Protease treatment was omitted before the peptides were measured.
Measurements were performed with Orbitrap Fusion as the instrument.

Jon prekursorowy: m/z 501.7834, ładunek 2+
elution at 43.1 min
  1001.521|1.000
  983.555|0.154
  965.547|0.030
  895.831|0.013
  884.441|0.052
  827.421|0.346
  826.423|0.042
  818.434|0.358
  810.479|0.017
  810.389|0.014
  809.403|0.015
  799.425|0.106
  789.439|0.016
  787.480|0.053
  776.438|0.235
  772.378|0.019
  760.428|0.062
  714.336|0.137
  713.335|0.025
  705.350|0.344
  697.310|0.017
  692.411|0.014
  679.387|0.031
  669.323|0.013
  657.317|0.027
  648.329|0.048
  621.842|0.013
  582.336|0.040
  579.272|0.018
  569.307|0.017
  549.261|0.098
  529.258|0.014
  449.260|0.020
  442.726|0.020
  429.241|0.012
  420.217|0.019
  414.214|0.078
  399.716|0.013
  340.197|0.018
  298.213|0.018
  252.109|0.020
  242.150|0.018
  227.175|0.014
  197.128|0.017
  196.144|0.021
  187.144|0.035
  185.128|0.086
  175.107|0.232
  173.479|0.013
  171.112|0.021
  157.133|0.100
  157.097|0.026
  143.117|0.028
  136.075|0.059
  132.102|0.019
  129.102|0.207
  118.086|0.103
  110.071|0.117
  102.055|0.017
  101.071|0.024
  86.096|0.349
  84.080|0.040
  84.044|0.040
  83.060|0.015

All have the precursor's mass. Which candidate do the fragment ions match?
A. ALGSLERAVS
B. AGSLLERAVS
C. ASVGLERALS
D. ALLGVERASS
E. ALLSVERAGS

Answer: D

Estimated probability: 99%
Fragment assignments: [(818.43, "y8"), (86.10, "immonium L/I"), (705.35, "y7"), (157.13, "a2"), (549.26, "y5"), (185.13, "b2"), (648.33, "y6"), (84.04, "immonium E-H2O"), (449.26, "b9++"), (420.22, "y4"), (298.21, "b3"), (810.48, "b8"), (102.06, "immonium E")]